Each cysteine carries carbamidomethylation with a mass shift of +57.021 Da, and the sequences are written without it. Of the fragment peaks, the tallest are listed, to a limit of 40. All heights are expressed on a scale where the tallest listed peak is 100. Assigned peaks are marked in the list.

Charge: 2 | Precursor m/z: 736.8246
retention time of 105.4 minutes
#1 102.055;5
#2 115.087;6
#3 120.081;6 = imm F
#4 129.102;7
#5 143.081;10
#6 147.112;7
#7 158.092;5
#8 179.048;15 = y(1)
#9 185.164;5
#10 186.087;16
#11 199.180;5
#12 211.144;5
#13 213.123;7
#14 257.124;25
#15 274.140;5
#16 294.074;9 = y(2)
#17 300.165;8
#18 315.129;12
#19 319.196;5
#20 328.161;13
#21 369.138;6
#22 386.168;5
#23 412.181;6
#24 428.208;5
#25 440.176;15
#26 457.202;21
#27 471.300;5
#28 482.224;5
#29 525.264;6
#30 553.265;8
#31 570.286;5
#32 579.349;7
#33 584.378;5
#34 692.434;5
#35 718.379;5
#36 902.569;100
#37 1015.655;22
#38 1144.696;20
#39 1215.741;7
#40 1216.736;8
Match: FGVTPSIFGDASDC
Reliability: 60%
Other possibilities: nothing close
Neutral mass: 1471.635 Da

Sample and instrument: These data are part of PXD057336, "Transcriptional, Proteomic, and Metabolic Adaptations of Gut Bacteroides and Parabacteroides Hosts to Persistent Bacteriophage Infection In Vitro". The digest was prepared with trypsin. MS instrument: Orbitrap Exploris 480 | fragmentation: HCD.